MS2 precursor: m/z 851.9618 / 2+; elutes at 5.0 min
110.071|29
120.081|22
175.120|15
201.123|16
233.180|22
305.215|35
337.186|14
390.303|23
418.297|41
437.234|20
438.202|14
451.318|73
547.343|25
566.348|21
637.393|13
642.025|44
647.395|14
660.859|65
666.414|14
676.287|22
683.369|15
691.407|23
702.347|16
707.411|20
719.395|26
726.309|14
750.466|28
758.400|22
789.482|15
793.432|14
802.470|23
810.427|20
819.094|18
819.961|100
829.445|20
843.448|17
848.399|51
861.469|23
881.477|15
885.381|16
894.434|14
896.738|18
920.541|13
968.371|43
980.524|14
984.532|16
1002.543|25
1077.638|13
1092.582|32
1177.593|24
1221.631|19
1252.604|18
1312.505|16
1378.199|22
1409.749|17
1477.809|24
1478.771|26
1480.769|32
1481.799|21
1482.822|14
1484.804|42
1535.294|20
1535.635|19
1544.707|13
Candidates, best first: {"(+304.21)-LEGDM(+15.99)SLADK(+304.21)": 0.99}
Elemental formula: C60[13C]14H125N13[15N]4O25S
Monoisotopic mass: 1701.9104 Da
From protein: Protein AHNAK2 (AHNAK2, Q8IVF2)
Residues: 2300-2309
Taxon: Homo sapiens
Precursor neutral mass: 1701.909 Da
Residues whose order the peaks leave open: G3-D4, M5-S6
Peaks accounted for: y1 451.318, y2 566.348, y3 637.393, y4 750.466, y6 984.532, b1 418.297, b2 547.343, b4 719.395, b9 1252.604, y6-CH4SO 920.541, y8-CH4SO 1092.582, y9-CH4SO 1221.631, b5-H2O 848.399, b7-CH4SO 1002.543, a1 390.303, prec-CH4SO²⁺ 819.961, prec-NH3²⁺ 843.448, tag ion 305.215

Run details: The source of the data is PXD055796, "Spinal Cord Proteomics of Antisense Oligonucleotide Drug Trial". Sample organism: Homo sapiens. The sample: run type: fraction series; material: spinal cord tissue; extract: high-pH reversed-phase peptide fraction; fraction: 60. Protease used: trypsin. MS2 spectra: HCD, acquired on Orbitrap Astral.